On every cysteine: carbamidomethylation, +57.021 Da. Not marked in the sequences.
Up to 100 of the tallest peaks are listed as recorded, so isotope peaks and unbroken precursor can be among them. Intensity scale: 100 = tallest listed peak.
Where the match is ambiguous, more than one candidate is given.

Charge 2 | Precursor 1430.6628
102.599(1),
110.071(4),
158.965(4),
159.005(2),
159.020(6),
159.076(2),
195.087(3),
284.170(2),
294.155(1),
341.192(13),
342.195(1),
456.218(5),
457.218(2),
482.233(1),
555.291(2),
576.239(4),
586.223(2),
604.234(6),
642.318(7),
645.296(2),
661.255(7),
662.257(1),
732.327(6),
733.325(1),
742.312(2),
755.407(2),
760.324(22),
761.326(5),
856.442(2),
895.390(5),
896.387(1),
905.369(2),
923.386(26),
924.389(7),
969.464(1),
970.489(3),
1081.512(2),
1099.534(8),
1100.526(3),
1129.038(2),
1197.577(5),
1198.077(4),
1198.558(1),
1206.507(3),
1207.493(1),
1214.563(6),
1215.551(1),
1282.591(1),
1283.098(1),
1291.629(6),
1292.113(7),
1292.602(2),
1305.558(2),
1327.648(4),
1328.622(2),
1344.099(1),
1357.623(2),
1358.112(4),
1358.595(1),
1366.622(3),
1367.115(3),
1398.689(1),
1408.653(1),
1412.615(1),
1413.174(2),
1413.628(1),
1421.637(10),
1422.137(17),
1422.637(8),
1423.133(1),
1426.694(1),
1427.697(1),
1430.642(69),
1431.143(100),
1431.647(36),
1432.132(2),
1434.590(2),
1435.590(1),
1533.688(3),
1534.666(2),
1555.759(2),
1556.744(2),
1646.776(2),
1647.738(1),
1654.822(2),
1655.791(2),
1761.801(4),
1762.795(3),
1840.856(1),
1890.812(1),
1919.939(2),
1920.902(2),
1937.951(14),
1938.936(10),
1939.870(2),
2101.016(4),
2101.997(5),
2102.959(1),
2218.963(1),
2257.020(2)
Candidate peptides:
1. YDSTHGVYPGEVEVIDENTLSVDGHK 0.99
Mods: none
Theoretical neutral mass: 2859.3199 Da
Bonds covered: 22 of 25
Protein: Glyceraldehyde-3-phosphate dehydrogenase (Mp_6g02290, A0AAF6BMP3)
Position in protein: 140-165
Annotated peaks: immonium H at 110.07; int. HG at 195.09; y2 at 284.17; int. HGV at 294.16; y3 at 341.19; y3 isotope at 342.20; y4 at 456.22; int. HGVY at 457.22; y5 at 555.29; a5 at 576.24; b5-H2O at 586.22; b5 at 604.23; y6 at 642.32; b6 at 661.26; b6 isotope at 662.26; a7 at 732.33; a7 isotope at 733.33; b7-H2O at 742.31; y7 at 755.41; b7 at 760.32; b7 isotope at 761.33; y8 at 856.44; a8 at 895.39; a8 isotope at 896.39; b8-H2O at 905.37; b8 at 923.39; b8 isotope at 924.39; y18++ at 969.46; y9 at 970.49; y10-H2O at 1081.51; y10 at 1099.53; y21++ at 1129.04; y22++ at 1197.58; y22++ isotope at 1198.08; b11 at 1206.51; y11 at 1214.56; y24-H2O++ at 1282.59; y24-H2O++ isotope at 1283.10; y24++ at 1291.63; b12 at 1305.56; y12 at 1327.65; b25++ at 1357.62; p-H2O++ at 1421.64; p-H2O++ isotope at 1422.14; p-H2O++ 2nd isotope at 1422.64; p-H2O++ 3rd isotope at 1423.13; y13 at 1426.69; y13 isotope at 1427.70; b13 at 1434.59; b13 isotope at 1435.59; b14 at 1533.69; y14 at 1555.76; b15 at 1646.78; y15 at 1654.82; b16 at 1761.80; b16 isotope at 1762.80; y17 at 1840.86; b17 at 1890.81; y18-H2O at 1919.94; y18-NH3 at 1920.90; y18 at 1937.95; y19 at 2101.02; b20 at 2218.96

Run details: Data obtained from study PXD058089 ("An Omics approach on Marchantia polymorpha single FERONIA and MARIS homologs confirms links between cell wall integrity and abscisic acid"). Organism(s): Marchantia polymorpha. Sample conditions: run type: fraction series; material: thallus with rhizoids; pooled conditions: Tak-1, Tak-2, Mpfer-1, Mpmri-1; extract: strong cation exchange fractionation; fraction: SCX fraction 7. enzyme=trypsin. Instrument used: Q Exactive Plus. Fragmentation used: HCD.